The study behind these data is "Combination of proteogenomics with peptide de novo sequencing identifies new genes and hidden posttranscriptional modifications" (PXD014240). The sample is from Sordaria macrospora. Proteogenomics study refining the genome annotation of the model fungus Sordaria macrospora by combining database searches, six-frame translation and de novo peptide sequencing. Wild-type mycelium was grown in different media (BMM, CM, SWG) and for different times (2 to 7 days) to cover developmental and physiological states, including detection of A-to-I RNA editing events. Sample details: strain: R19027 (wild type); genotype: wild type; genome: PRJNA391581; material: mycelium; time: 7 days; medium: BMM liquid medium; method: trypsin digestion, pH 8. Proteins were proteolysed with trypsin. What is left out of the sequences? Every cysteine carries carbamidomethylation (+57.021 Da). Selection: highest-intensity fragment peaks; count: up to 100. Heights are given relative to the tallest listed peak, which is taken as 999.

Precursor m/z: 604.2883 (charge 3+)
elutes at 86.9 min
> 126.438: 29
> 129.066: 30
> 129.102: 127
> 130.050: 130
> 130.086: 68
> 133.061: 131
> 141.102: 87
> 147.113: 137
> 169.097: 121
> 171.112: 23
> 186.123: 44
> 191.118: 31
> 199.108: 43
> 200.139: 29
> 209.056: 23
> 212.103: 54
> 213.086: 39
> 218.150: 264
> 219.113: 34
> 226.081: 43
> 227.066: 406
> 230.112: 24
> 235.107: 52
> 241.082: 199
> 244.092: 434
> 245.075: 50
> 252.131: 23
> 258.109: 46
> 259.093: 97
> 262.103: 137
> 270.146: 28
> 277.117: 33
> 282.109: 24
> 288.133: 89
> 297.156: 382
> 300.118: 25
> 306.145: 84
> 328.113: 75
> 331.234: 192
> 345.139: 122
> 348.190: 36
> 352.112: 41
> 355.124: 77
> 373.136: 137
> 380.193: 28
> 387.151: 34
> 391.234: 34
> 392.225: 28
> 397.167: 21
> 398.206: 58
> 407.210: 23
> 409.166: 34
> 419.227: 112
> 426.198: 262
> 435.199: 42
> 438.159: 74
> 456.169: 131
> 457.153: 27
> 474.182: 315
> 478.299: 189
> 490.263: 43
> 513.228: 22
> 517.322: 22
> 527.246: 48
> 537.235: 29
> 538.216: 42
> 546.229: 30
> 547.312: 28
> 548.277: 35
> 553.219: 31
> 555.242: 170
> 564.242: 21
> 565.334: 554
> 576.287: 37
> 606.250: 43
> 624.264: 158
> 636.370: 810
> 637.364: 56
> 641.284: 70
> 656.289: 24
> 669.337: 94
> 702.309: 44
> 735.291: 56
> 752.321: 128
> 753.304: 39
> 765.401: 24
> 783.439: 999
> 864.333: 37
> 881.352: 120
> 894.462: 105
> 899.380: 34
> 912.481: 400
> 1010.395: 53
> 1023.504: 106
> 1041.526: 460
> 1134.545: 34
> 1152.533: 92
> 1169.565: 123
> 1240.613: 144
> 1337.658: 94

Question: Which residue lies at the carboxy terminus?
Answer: Lysine, i.e. K.

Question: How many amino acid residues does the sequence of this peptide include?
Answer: A total of 16 residues.

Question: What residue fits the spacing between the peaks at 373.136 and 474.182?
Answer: Taking the difference yields 101.046, in agreement with threonine (T), residue mass 101.048.

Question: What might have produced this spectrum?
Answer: [Acetyl]-SDQTPAQEEFASFLAK (prob. 0.99)

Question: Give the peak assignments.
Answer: 129.102 -> y1-H2O; 130.050 -> b1; 130.086 -> y1-NH3; 141.102 -> PA-CO internal; 147.113 -> y1; 169.097 -> PA internal; 171.112 -> TP-CO internal; 191.118 -> FA-CO internal; 199.108 -> TP internal; 200.139 -> y2-H2O; 212.103 -> QT-H2O internal; 218.150 -> y2; 219.113 -> FA internal; 227.066 -> b2-H2O; 230.112 -> QT internal; 235.107 -> SF internal; 241.082 -> EE-H2O internal; 244.092 -> DQ internal; 245.075 -> b2; 252.131 -> TPA-H2O internal; 258.109 -> QE internal; 259.093 -> EE internal; 270.146 -> TPA internal; 277.117 -> EF internal; 288.133 -> FAS-H2O internal; 297.156 -> PAQ internal; 306.145 -> FAS internal; 331.234 -> y3; 345.139 -> a3; 348.190 -> SFL internal; 355.124 -> b3-H2O; 373.136 -> b3; 387.151 -> QEE internal; 392.225 -> y7(2+); 398.206 -> QTPA internal; 419.227 -> ASFL internal; 426.198 -> PAQE internal; 456.169 -> b4-H2O; 457.153 -> b4-NH3; 474.182 -> b4; 478.299 -> y4; 553.219 -> b5-H2O; 555.242 -> PAQEE internal; 565.334 -> y5; 576.287 -> y10-H2O(2+); 624.264 -> b6-H2O; 636.370 -> y6; 669.337 -> y12(2+); 702.309 -> PAQEEF internal; 752.321 -> b7-H2O; 753.304 -> b7-NH3; 783.439 -> y7; 881.352 -> b8-H2O; 894.462 -> y8-H2O; 899.380 -> b8; 912.481 -> y8; 1010.395 -> b9-H2O; 1023.504 -> y9-H2O; 1041.526 -> y9; 1169.565 -> y10; 1240.613 -> y11; 1337.658 -> y12

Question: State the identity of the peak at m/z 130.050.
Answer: You are looking at b1 at m/z 130.050, which corresponds to the first residue (S), charge 1+.

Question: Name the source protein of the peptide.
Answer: Phosducin domain-containing protein (SMACR_01877, A0A8S9A123), residues 2 to 17.

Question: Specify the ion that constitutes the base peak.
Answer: At m/z 783.439 the ion is y7, which denotes the last 7 residues (FASFLAK), charge 1+.

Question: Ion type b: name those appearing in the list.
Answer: b1, b2, b3, b4 and b8.